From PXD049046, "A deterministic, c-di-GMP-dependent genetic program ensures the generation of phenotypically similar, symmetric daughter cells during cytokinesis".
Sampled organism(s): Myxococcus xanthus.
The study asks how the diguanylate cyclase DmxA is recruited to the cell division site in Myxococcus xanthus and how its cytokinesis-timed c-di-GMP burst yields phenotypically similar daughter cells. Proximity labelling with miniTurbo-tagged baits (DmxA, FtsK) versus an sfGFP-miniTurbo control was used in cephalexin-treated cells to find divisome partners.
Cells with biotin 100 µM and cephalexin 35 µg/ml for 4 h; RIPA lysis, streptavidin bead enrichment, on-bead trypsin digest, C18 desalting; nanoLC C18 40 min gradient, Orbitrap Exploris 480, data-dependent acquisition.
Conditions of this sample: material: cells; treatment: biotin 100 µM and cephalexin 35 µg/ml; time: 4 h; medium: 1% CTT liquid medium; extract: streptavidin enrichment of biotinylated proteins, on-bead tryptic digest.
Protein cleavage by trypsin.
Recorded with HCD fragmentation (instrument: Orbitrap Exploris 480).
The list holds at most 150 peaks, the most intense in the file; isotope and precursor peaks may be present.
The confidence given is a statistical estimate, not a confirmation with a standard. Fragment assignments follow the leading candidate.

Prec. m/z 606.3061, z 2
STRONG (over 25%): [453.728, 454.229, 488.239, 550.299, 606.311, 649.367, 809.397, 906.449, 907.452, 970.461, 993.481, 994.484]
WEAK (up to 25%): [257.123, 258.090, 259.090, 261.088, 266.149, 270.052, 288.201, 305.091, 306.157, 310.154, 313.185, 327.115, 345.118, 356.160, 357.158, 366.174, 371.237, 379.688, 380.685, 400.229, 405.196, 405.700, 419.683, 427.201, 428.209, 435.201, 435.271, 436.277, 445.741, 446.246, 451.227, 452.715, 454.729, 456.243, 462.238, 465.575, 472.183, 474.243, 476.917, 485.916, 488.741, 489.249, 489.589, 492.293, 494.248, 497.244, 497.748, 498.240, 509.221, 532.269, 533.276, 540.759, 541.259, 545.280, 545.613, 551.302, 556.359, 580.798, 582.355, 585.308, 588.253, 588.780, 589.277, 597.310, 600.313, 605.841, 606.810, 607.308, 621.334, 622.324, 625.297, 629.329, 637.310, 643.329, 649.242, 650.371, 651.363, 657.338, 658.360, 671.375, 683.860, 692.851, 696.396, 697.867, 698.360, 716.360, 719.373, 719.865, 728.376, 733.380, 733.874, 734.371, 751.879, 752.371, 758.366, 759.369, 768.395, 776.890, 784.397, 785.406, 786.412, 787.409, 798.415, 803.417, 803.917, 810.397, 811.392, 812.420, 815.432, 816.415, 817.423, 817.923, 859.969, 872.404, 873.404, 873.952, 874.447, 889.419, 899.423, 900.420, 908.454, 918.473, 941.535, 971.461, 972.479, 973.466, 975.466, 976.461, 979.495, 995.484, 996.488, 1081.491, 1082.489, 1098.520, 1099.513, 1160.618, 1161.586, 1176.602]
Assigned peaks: 288.201 = y2 +IR | 435.271 = y3 +F | 492.293 = y4 +G | 621.334 = y5 +E | 784.397 = y6 +Y | 899.423 = y7 +D | 970.461 = y8 +A | 1098.520 = y9 +Q | 313.185 = b3 +IQA | 428.209 = b4 +D | 1081.491 = y9-17 | 540.759 = y9-18^2 | 436.277 = y3 13C | 541.259 = y9-18^2 13C | 785.406 = y6 13C | 786.412 = y6 13C2 | 787.409 = y6 13C3 | 900.420 = y7 13C | 971.461 = y8 13C | 1082.489 = y9-17 13C
Likeliest peptide: IQADYEGFIR, 99%
Mods: none | Matched intensity: 16% | Bonds covered: 8 of 9 | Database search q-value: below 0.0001 | Measured neutral mass: 1210.598 Da | Order not fixed by the main ion series: I9-R10
Likely co-fragmented peptide: GC[Carbamidomethyl]SPC[Carbamidomethyl]VDFLR, charge 2, m/z 605.77; its peaks: 305.091 = b3 | 550.299 = y4 | 649.367 = y5 | 809.397 = y6 | 906.449 = y7 | 993.481 = y8